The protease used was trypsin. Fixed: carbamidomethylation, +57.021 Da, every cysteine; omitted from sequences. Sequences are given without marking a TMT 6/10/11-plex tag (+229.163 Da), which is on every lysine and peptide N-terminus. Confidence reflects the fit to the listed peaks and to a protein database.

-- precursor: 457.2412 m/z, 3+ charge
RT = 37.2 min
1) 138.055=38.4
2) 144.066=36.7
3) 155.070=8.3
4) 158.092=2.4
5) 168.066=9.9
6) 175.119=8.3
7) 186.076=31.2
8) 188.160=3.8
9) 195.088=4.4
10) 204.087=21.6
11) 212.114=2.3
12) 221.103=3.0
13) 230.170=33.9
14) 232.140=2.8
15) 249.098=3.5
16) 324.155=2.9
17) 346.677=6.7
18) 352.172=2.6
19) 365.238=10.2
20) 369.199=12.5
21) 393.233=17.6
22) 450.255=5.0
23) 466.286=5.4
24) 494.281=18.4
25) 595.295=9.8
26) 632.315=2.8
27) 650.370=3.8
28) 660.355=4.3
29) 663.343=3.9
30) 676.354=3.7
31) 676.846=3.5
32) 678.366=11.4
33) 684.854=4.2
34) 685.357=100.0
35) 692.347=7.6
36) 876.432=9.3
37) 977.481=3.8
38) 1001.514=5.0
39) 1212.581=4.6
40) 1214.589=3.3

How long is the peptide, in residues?
Peptide length = 10 residues.

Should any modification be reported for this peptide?
No, none.

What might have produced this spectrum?
YTPSPPEHGR
Estimated confidence: secure, 99%

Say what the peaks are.
685.357 p++; 230.170 tag ion; 494.281 b2; 393.233 b1; 369.199 y3; 678.366 b4; 365.238 a1; 595.295 y5; 876.432 y8; 175.119 y1; 692.347 y6; 346.677 y6++; 466.286 a2; 1001.514 b7; 660.355 b4-H2O; 977.481 y9; 650.370 a4; 324.155 internal-PPE; 232.140 y2; 352.172 y3-NH3; 158.092 y1-NH3

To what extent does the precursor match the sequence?
Against the calculated m/z of 457.2402, the error is +2.1 ppm.

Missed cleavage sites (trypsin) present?
Count: 0.

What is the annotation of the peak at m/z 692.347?
m/z 692.347 is labelled y6, which refers to the last 6 residues (PPEHGR), charge 1+.

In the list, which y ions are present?
y1, y2, y3, y5, y6, y8 and y9.